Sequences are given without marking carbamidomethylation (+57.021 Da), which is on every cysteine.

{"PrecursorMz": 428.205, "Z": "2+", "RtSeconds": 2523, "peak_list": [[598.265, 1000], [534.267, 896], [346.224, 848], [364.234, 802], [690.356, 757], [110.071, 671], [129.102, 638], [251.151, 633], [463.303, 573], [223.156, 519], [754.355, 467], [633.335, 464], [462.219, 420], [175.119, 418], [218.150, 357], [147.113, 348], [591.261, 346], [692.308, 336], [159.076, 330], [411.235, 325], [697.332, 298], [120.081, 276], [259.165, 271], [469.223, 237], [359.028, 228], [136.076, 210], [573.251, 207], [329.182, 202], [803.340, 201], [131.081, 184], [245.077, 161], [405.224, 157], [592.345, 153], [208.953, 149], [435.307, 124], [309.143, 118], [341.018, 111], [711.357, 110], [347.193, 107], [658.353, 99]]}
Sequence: TGVEM(+15.99)FR
Confidence: secure
Calculated mass: 854.3956 Da | Share of listed intensity explained: 37% | Bond coverage: 5 of 6 | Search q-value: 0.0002 | Neutral mass: 854.395 Da
Peak annotations: 120.08 [immonium F]; 131.08 [a2]; 159.08 [b2]; 175.12 [y1]; 405.22 [y3-64]; 469.22 [y3]; 534.27 [y4-64]; 598.27 [y4]; 633.34 [y5-64]; 690.36 [y6-64]; 697.33 [y5]; 754.36 [y6]

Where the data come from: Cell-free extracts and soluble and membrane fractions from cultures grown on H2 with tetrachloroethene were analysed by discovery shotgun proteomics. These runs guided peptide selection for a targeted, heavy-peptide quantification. The digestion used trypsin. Instrument: Orbitrap Exploris 480.